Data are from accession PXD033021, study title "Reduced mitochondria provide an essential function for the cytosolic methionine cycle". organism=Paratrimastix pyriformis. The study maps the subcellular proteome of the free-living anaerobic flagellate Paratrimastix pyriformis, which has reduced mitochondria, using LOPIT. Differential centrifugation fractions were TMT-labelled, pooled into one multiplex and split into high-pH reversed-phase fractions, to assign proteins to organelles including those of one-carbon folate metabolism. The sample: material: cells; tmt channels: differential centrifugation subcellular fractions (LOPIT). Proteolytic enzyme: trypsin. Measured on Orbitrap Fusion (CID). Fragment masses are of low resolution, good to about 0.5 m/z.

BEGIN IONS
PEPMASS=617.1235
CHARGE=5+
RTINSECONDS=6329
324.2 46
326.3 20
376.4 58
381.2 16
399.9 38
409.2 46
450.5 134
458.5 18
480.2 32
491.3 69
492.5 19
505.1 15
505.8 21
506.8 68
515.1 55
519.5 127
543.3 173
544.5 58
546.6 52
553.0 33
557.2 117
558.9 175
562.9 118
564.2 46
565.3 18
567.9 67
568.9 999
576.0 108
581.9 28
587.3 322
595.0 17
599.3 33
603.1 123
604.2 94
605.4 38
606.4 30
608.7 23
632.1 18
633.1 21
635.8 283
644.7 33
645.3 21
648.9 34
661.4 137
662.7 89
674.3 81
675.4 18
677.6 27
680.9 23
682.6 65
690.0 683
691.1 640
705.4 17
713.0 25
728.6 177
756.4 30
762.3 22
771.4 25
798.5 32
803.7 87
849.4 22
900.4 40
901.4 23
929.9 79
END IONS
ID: [TMT6plex]-SPEMPEHLIDWHGVPVETHGLDK[TMT6plex] - secure, 99%
Modified residues: a TMT 6/10/11-plex tag on the N-terminus and a TMT 6/10/11-plex tag on K23 | Calculated mass: 3080.5795 Da | Precursor error: +0.5 ppm | Matched intensity: 51% | Protein: phosphoenolpyruvate carboxykinase (GTP) (PAPYR_1883, A0ABQ8UUK3) | Position in protein: 436-458 | Species: Paratrimastix pyriformis | Stretches of unproven order: S1-E3, I9-D10, W11-G13, V14-T18, G20-L21
Annotated peaks: {"y1": 376.4, "y2": 491.3, "y2 13C": 492.5, "b7^2": 519.5, "b3": 543.3, "b3 13C": 544.5, "y13^3": 568.9, "b8^2": 576.0, "b13^3 or y3-NH3": 587.3, "y4": 661.4, "y10^2": 662.7, "b4": 674.3, "b4 13C": 675.4, "b10^2": 690.0, "b5": 771.4, "y5": 798.5, "y19^3": 803.7, "b6": 900.4, "b6 13C": 901.4}